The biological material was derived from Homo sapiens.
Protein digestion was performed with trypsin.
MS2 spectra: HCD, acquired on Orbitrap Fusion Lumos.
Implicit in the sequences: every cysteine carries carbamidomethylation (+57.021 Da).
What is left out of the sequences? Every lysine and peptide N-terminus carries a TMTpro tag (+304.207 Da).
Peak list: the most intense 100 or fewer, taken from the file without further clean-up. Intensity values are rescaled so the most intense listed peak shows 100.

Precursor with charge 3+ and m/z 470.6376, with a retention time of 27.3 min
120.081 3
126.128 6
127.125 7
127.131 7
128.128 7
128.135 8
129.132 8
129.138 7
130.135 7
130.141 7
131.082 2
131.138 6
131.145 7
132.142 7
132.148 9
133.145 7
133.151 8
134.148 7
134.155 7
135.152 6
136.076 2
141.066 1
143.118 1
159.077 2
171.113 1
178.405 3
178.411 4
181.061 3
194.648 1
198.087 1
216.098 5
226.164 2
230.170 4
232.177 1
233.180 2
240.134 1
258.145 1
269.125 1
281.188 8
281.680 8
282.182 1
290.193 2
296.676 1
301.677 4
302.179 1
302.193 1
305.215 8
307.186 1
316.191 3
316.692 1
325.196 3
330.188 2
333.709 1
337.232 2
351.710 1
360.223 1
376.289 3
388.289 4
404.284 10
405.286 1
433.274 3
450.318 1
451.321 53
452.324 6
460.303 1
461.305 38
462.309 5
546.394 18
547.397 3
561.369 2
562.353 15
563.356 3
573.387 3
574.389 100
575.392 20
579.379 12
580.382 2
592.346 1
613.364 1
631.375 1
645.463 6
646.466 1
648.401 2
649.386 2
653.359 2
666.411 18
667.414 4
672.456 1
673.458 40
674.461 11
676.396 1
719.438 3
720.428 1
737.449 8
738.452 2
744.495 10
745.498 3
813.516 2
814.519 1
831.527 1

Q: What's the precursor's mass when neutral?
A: By the relation M = (m/z − 1.00728) × 3, M is 1408.891 Da.

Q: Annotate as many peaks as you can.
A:
y1 +K	451.321
y1++	226.164
y2 +Q	579.379
y2++	290.193
y3 +S	666.411
y3++	333.709
y4 +A	737.449
b1 +V	404.284
b2 +G	461.305
b3 +L	574.389
b4 +V	673.458
b5 +A	744.495
b6 +S	831.527
y2-H2O	561.369
y2-NH3	562.353
y2-NH3++	281.680
y3-H2O	648.401
y3-NH3	649.386
y3-NH3++	325.196
y4-H2O	719.438
y4-NH3	720.428
y4-H2O++	360.223
b6-H2O	813.516
a1	376.289
a3	546.394
a4	645.463
AS-CO internal	131.082
AS-H2O internal	141.066
GL-CO internal	143.118
AS internal	159.077
GL internal	171.113
SQ-H2O internal	198.087
SQ internal	216.098
VAS-H2O internal	240.134
VAS internal	258.145
intact tag	305.215
reporter	126.128
reporter	127.125
reporter	127.131
reporter	128.128
reporter	128.135
reporter	129.132
reporter	129.138
reporter	130.135
reporter	130.141
reporter	131.138
reporter	131.145
reporter	132.142
reporter	132.148
reporter	133.145
reporter	133.151
reporter	134.148
reporter	134.155
reporter	135.152
y2-NH3++ 13C	282.182
b1 13C	405.286
y1 13C	452.324
b2 13C	462.309
a3 13C	547.397
y2-NH3 13C	563.356
b3 13C	575.392
y2 13C	580.382
a4 13C	646.466
y3 13C	667.414
b4 13C	674.461
y4 13C	738.452
b5 13C	745.498
b6-H2O 13C	814.519

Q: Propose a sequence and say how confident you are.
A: VGLVASQK (prob. 0.99)

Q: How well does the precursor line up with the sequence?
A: The calculated m/z equals 470.6372; accordingly, the error equals +0.8 ppm.

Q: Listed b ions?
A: b1, b2, b3, b4, b5 and b6.

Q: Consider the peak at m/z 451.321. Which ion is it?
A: Ion: y1. m/z: 451.321. Corresponds to the last residue (K), charge 1+.

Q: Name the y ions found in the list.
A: y1, y2, y3 and y4.